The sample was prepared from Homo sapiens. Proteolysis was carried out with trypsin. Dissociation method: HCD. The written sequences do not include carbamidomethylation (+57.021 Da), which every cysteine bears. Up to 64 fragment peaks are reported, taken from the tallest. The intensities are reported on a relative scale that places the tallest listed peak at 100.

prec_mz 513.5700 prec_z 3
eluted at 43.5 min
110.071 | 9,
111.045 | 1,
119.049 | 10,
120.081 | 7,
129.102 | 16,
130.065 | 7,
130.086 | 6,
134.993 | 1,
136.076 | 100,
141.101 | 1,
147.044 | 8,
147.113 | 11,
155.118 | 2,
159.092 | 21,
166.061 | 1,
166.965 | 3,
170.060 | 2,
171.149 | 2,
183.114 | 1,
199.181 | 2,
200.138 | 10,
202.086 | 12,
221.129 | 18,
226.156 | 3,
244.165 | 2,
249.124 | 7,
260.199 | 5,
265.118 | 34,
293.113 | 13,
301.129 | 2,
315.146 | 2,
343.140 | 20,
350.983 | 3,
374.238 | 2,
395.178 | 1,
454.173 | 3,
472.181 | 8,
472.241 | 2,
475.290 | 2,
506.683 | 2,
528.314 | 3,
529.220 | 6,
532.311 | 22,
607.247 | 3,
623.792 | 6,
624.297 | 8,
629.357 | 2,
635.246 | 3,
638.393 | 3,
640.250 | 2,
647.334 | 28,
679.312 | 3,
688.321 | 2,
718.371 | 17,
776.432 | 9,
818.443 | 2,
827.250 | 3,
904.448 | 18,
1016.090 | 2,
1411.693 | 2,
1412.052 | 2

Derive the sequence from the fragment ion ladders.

Precursor at m/z 513.5700 and 3+, hence neutral mass 1537.688 Da.

The y ladder begins at 19.018 (water plus a proton) and is read from the C-terminus:
y1 147.113: +128.095 = K
y2 260.199: +113.086 = L/I
y3 374.238: +114.039 = N
y4 475.290: +101.052 = T
y5 532.311: +57.021 = G
y6 647.334: +115.023 = D
y7 718.371: +71.037 = A
y8 904.448: +186.077 = W
Intact peptide (MH+) less the final y ion: 634.25 = an unresolved gap

Putting the steps together: (634.25 Da)WADGTNLK. This is not a full sequence. Any L could be I.

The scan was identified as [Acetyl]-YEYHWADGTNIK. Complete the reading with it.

634.25 = [Acetyl]-YEYH (calculated 634.239)
Peptide mass: 1537.684 Da (calculated).

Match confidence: very high, 98%
Explained peaks: y1 at 147.113, y2 at 260.199, y3 at 374.238, y4 at 475.290, y5 at 532.311, y6 at 647.334, y7 at 718.371, y8 at 904.448, b4 at 635.246, b10²⁺ at 640.250, y1-H2O at 129.102, y1-NH3 at 130.086, a4 at 607.247, EY-CO internal at 265.118, EY internal at 293.113, YH internal at 301.129, Imm-H at 110.071, Imm-Y at 136.076, Imm-W at 159.092